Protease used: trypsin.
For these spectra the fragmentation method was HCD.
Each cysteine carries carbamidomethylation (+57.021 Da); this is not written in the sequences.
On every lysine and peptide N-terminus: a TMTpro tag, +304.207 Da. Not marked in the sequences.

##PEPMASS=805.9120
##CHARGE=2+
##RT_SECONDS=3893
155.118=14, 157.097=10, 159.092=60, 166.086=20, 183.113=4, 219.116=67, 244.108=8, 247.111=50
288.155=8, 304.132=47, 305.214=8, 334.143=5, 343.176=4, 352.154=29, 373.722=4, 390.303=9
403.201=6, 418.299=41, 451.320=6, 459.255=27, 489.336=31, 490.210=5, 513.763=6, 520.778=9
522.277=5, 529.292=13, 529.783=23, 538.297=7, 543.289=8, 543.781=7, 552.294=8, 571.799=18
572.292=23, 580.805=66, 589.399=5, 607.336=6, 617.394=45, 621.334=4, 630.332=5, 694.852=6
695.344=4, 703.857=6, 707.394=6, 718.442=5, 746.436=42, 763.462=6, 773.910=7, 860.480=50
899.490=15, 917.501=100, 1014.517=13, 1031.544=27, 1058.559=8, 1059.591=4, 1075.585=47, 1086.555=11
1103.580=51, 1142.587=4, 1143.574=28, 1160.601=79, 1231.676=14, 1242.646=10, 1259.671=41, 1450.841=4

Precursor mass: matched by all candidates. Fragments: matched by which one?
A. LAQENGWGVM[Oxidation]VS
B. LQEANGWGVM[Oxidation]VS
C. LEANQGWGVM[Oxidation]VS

Select A (LAQENGWGVM[Oxidation]VS).

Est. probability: 0.99
Peak annotations: 917.501 (b6), 1160.601 (b8), 219.116 (int. VM[Oxidation]-CO), 159.092 (imm(W)), 1103.580 (b7), 860.480 (b5), 247.111 (int. VM[Oxidation]), 1075.585 (a7), 304.132 (int. GVM[Oxidation]), 617.394 (b3), 746.436 (b4), 1259.671 (b9), 418.299 (b1), 489.336 (b2), 352.154 (y3), 1143.574 (b8-NH3), 899.490 (b6-H2O), 1231.676 (a9), 1086.555 (b7-NH3), 1242.646 (b9-NH3), 157.097 (int. GV), 390.303 (a1), 305.214 (tag ion), 288.155 (y3-CH4SO), 244.108 (int. GW), 773.910 (precursor-CH4SO++), 403.201 (int. GVM[Oxidation]V), 490.210 (int. WGVM[Oxidation]), 589.399 (a3), 718.442 (a4), 334.143 (y3-H2O), 1142.587 (b8-H2O), 343.176 (int. WGV)